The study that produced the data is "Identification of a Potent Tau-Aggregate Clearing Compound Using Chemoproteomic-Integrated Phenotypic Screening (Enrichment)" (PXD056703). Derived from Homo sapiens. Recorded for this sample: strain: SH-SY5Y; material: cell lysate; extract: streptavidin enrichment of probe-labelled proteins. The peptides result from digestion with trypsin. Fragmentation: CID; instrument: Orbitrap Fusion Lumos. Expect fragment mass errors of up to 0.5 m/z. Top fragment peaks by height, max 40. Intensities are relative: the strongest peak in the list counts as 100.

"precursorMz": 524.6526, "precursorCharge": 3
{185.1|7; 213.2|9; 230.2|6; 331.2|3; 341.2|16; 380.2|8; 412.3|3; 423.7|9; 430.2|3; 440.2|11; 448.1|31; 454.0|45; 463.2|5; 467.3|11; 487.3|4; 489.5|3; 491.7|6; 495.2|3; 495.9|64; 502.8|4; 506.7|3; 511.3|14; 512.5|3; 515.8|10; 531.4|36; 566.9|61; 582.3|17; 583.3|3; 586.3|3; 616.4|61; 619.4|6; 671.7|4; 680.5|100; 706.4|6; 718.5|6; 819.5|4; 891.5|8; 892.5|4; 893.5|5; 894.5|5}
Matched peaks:
185.1  a(2)
213.2  b(2)
341.2  b(3)
412.3  a(4)
423.7  y(5)^2+
440.2  b(4)
454.0  y(11)^3+
467.3  y(6)^2+
495.9  y(7)^2+
511.3  b(5)
531.4  y(8)^2+
566.9  y(9)^2+
582.3  b(6)
583.3  b(6) 13C
616.4  y(10)^2+
680.5  y(11)^2+
Putative peptide: VIQVAAGSSNLK(+229.16)R 99%
PTMs: a TMT 6/10/11-plex tag on K12; Elemental formula: C65[13C]4H123N20[15N]O20; Precursor error: +0.1 ppm; Explained intensity: 77%; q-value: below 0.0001; Protein match: Aldehyde dehydrogenase, mitochondrial (ALDH2, P05091); Precursor neutral mass: 1570.936 Da; Order taken from the database: V1-I2, S9-R13